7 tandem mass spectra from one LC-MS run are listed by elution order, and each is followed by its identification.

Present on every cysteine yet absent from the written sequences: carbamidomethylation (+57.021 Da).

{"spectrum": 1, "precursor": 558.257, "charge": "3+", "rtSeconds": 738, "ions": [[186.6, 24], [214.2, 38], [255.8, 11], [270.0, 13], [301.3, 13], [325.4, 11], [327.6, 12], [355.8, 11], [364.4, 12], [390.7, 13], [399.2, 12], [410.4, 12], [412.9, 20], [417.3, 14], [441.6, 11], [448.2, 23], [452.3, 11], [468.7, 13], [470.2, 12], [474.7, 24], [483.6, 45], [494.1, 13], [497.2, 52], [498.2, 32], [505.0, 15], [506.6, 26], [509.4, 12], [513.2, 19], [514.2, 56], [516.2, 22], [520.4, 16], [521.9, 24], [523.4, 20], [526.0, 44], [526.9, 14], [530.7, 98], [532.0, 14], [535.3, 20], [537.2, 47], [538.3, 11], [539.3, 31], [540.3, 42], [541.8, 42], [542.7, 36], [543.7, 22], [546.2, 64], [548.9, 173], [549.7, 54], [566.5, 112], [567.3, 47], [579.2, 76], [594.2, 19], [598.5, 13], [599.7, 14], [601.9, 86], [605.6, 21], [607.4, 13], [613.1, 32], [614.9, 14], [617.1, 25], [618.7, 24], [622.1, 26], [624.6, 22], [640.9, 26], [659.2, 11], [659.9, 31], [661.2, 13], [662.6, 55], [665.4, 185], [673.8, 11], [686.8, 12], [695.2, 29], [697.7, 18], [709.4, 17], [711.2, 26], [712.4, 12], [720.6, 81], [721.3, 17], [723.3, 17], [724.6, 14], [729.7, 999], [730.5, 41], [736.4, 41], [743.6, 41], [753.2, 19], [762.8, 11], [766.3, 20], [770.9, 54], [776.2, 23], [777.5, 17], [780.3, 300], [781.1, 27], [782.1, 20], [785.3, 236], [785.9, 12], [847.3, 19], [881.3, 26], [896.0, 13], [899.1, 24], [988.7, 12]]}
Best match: LTEGDYGTKEEM[Oxidation]QR (prob. 98%)
Chemical formula: C68H109N19O28S
Matched intensity: 35%
Bond coverage: 5 of 13
Protein match: 1-(5-phosphoribosyl)-5-[(5-phosphoribosylamino)methylideneamino] imidazole-4-carboxamide isomerase (hisA, A0A2T5IDA0)
Taxon: Trichococcus patagoniensis
Order taken from the database: G4-D5, Y6-G7, T8-R14
Fragment matches: b5 516.2 | y11 2+ 665.4 | y12 2+ 729.7 | b7 736.4 | y13 2+ 780.3

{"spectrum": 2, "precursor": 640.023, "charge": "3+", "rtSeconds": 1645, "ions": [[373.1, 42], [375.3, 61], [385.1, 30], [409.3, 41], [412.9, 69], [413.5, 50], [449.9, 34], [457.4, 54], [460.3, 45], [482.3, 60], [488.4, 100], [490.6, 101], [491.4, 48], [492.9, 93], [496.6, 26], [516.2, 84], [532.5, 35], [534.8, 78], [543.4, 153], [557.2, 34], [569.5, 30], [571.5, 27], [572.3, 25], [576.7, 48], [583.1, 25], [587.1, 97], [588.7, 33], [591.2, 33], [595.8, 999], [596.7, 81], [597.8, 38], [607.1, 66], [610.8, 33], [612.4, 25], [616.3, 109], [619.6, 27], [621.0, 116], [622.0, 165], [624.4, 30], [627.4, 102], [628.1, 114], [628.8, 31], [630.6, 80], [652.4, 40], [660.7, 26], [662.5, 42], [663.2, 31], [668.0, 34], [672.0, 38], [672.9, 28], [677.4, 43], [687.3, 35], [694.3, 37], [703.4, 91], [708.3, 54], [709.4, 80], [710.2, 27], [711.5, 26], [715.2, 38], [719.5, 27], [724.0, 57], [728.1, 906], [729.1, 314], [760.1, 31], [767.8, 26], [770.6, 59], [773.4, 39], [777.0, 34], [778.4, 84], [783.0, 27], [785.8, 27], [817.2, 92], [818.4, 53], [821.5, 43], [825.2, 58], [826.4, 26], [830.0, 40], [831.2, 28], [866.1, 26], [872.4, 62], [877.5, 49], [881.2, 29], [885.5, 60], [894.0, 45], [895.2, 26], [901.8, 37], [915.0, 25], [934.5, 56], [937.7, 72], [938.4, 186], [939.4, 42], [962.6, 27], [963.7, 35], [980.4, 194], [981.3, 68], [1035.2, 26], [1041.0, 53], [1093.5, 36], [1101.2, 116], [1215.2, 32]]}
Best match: REVMPDPIYNSKLVTR (prob. 90%)
Chemical formula: C84H140N24O25S
Matched intensity: 47%
Bond coverage: 9 of 15
Protein match: Small ribosomal subunit protein uS7 (rpsG, A0A2T5IPA7)
Taxon: Trichococcus patagoniensis
Order taken from the database: R1-V3, P5-D6, L13-R16
Fragment matches: b3 385.1 | y4 488.4 | y8 2+ 490.6 | b4 516.2 | y10 2+ 595.8 | y5 616.3 | y6 703.4 | b6 728.1 | b6 isotope 729.1 | y7 or y14 2+ 817.2 | b7 825.2 | b7 isotope 826.4 | b8 938.4 | b8 isotope 939.4 | y8 980.4 | y8 isotope 981.3 | y9 1093.5 | b9 1101.2

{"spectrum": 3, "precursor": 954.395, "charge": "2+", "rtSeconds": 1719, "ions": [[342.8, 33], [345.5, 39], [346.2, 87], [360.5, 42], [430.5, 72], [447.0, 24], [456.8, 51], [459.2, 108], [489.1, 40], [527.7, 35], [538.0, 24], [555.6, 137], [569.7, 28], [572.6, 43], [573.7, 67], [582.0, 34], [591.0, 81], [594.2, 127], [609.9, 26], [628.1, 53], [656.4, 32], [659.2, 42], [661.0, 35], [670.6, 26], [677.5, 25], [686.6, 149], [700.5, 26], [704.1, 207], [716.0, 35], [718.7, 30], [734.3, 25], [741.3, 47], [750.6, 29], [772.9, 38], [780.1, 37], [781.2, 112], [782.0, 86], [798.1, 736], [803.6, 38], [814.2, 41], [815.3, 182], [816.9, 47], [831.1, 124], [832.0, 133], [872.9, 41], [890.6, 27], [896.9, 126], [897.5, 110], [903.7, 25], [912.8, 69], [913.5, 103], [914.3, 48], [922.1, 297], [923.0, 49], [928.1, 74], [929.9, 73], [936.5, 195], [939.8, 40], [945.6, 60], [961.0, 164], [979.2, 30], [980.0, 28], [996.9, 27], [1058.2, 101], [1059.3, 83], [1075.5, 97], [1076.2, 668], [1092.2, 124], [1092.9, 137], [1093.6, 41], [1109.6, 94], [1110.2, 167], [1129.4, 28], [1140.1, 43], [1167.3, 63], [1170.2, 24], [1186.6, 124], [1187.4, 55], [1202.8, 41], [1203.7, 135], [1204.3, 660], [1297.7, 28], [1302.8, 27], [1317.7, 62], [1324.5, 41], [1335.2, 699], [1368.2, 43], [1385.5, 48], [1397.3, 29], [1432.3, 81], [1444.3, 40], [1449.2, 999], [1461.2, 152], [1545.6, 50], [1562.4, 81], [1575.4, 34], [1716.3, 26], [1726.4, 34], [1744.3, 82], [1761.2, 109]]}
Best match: MDVINMQDYGM[Oxidation]M[Oxidation]NGEK (prob. 99%)
Chemical formula: C76H122N20O29S4
Matched intensity: 58%
Bond coverage: 13 of 15
Order taken from the database: M1-D2, G14-E15
Fragment matches: y4 447.0 | b4 459.2 | y5 594.2 | b6 704.1 | y7-H2O 780.1 | y7 798.1 | b7-H2O 814.2 | b7-NH3 815.3 | y14 2+ 831.1 | b7 832.0 | y8 961.0 | y9-H2O 1058.2 | y9-H2O isotope 1059.3 | y9 1076.2 | b9-H2O 1092.2 | b9 1110.2 | b10 1167.3 | y10 1204.3 | y11 1335.2 | y12-NH3 1432.3 | b12-NH3 1444.3 | y12 1449.2 | b12 1461.2 | y13 1562.4 | b13 1575.4 | b15-NH3 1744.3 | b15 1761.2

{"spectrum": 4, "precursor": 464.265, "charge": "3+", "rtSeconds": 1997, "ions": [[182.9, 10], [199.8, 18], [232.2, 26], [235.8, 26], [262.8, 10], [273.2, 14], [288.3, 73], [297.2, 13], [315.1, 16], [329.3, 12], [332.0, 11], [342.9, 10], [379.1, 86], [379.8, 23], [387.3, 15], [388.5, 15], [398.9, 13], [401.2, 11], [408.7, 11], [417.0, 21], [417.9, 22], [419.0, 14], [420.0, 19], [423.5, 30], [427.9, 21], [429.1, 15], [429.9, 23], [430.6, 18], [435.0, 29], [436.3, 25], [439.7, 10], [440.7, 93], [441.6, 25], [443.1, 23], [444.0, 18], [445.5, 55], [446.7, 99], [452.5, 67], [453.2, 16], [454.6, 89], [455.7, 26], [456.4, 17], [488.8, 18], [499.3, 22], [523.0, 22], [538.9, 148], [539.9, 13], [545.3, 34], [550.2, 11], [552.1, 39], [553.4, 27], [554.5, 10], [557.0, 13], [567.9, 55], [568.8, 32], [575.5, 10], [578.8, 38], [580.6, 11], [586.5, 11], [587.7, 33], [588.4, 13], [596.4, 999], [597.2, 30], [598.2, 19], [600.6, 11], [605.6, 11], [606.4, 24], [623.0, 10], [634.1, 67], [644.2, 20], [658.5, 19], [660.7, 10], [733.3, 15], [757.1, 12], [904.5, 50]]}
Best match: AKDFGDVLKEIR (prob. 99%)
Chemical formula: C62H103N17O19
Matched intensity: 51%
Bond coverage: 6 of 11
Protein match: Helix-turn-helix protein (C8U37_11087, A0A2T5IK14)
Taxon: Trichococcus patagoniensis
Order taken from the database: F4-D6, V7-L8, K9-E10, I11-R12
Fragment matches: y2 288.3 | y6 2+ 379.1 | y11 3+ 440.7 | y9 2+ 538.9 | y4 545.3 | b10 2+ 552.1 | y10 2+ 596.4 | b6 634.1

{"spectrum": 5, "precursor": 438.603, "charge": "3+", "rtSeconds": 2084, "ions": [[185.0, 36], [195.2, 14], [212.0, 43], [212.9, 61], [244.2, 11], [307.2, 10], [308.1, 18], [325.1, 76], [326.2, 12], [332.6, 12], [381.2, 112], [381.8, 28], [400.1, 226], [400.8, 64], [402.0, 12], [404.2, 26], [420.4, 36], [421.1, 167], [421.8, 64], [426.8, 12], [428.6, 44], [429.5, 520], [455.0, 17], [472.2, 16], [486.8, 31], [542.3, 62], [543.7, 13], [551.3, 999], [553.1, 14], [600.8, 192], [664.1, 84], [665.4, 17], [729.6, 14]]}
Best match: LVELSVKGMLPK (prob. 99%)
Chemical formula: C60H108N14O16S
Matched intensity: 51%
Bond coverage: 3 of 11
Protein match: Large ribosomal subunit protein uL13 (rplM, A0A2T5IHD5)
Taxon: Trichococcus patagoniensis
Order taken from the database: L4-K12
Fragment matches: a2 185.0 | b2 212.9 | y11 3+ 400.8 | y8-H2O 2+ 421.1 | y9 2+ 486.8 | y10 2+ 551.3 | y11 2+ 600.8

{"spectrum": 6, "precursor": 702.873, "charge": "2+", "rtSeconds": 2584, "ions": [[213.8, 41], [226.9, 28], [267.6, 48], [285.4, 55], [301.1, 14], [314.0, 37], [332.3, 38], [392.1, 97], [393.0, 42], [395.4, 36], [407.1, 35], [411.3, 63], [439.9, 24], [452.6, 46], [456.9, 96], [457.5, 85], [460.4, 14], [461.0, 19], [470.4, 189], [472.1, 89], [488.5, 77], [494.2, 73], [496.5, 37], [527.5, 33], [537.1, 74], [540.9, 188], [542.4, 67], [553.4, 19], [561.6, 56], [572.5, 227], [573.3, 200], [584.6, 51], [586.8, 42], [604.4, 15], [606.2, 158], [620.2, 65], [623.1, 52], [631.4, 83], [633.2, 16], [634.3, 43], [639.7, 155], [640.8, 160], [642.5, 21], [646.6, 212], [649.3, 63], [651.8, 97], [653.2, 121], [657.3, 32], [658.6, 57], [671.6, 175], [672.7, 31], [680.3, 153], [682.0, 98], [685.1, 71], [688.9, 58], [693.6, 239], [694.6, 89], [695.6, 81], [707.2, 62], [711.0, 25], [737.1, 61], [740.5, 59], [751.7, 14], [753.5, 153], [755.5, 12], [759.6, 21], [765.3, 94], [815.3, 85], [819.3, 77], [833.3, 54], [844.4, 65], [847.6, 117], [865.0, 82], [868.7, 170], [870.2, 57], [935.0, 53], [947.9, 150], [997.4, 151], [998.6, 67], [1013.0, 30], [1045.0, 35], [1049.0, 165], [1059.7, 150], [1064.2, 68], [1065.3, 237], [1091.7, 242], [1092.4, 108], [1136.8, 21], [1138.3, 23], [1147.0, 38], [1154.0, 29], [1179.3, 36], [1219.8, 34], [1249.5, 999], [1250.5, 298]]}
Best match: LFFEDLVARSAH (prob. 99%)
Chemical formula: C65H97N17O18
Matched intensity: 30%
Bond coverage: 8 of 11
Protein match: Putative glutamine amidotransferase (C8U37_1125, A0A2T5IIT3)
Taxon: Trichococcus patagoniensis
Order taken from the database: V7-A8, S10-A11
Fragment matches: y3 314.0 | y4 470.4 | b5-H2O 634.3 | y11 2+ 646.6 | y7 753.5 | b6 765.3 | y8 868.7 | y9 997.4 | b9 1091.7 | b11 1249.5 | b11 isotope 1250.5

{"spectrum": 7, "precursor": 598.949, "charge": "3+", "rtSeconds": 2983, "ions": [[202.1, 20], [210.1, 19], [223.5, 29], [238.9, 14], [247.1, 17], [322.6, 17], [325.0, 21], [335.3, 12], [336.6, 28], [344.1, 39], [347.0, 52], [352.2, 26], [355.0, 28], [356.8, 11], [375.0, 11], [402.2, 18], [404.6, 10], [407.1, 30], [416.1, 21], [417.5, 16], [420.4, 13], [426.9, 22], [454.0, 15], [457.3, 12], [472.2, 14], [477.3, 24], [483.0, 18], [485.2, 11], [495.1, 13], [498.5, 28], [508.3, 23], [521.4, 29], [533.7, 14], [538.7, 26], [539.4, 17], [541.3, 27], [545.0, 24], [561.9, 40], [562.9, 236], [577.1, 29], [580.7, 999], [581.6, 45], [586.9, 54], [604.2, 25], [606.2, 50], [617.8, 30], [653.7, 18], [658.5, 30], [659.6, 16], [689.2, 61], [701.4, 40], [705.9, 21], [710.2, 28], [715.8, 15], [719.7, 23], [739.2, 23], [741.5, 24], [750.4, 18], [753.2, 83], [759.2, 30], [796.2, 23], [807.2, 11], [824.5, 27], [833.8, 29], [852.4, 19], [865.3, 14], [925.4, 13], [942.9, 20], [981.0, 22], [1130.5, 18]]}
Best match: ESTGNDPLEVFEQAMK (prob. 90%)
Chemical formula: C76H119N19O29S
Matched intensity: 8%
Bond coverage: 5 of 15
Protein match: Small ribosomal subunit protein uS7 (rpsG, A0A2T5IPA7)
Taxon: Trichococcus patagoniensis
Order taken from the database: E1-D6, L8-V10, Q13-K16
Fragment matches: y4 477.3 | b6 604.2 | y5 606.2 | b7 701.4 | y6 753.2

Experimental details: Sample: Trichococcus patagoniensis. Recorded for this sample: strain: DSM 18806T; material: cells; treatment: growth at 0 °C; extract: French press lysate, in-gel tryptic digest; fraction: gel slice d. enzyme=trypsin. The fragmentation method was CID, and the measurements were made on LTQ Orbitrap. Low-resolution MS/MS; allow 0.5 m/z on fragment masses.